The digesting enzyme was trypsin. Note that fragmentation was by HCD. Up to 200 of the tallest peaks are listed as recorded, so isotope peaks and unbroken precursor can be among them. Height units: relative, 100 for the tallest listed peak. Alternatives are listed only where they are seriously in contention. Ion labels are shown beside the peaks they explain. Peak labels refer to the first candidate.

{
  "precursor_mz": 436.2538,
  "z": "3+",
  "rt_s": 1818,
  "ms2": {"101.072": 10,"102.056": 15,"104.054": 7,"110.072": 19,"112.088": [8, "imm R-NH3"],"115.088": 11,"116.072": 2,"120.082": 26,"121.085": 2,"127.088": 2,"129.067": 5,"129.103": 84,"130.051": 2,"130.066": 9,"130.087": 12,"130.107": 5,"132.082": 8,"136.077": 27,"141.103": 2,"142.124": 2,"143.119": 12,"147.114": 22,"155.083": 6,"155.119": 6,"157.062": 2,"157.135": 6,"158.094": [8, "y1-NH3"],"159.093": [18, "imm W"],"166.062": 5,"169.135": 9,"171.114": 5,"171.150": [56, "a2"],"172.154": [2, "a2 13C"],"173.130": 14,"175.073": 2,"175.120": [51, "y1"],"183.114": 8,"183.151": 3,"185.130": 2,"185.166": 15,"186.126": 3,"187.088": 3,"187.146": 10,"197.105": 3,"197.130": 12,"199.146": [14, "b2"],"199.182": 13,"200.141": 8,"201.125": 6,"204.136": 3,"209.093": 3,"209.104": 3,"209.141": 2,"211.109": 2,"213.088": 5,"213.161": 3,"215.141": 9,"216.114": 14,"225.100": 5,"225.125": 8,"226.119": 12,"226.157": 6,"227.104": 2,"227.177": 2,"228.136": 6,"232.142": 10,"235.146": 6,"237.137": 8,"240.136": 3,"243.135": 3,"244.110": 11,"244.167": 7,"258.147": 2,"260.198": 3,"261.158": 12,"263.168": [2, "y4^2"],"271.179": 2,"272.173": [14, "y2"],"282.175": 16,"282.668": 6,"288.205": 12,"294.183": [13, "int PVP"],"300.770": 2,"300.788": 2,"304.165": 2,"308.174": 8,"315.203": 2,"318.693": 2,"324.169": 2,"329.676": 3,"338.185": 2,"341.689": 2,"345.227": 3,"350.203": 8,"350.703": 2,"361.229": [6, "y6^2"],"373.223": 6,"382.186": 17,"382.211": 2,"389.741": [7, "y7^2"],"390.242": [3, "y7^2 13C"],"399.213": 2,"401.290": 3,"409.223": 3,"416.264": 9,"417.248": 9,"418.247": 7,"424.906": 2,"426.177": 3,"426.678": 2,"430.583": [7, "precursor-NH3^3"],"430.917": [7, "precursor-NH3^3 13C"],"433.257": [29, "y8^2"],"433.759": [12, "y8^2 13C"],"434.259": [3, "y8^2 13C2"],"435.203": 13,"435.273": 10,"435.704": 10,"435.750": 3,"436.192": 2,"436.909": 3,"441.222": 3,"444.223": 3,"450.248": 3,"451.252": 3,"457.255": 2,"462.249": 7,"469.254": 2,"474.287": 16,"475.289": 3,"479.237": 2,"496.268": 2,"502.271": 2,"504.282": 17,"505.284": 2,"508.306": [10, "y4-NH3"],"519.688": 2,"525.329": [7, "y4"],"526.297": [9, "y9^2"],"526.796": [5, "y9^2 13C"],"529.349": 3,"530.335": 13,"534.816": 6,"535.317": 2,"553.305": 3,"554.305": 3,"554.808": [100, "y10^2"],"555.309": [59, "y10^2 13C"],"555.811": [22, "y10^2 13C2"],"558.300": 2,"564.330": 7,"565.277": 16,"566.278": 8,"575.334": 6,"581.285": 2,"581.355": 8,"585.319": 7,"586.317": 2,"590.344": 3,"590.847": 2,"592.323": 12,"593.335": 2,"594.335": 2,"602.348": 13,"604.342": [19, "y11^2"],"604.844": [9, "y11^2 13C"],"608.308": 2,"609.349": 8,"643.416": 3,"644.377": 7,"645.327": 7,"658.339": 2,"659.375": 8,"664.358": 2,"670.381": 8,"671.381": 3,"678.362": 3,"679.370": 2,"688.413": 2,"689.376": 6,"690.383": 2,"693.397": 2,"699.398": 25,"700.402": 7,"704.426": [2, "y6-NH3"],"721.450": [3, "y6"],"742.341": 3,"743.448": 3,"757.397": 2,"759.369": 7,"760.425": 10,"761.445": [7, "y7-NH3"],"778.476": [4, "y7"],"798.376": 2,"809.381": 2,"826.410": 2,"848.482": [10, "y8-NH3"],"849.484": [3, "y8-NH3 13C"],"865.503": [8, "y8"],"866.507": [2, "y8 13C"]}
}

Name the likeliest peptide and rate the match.
VVGWSGPVPRPR (very strong)

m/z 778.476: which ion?
The signal at m/z 778.476 corresponds to y7, namely the last 7 residues (GPVPRPR), charge 1+.

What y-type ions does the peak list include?
y1, y2, y4, y6, y7, y8, y9, y10 and y11.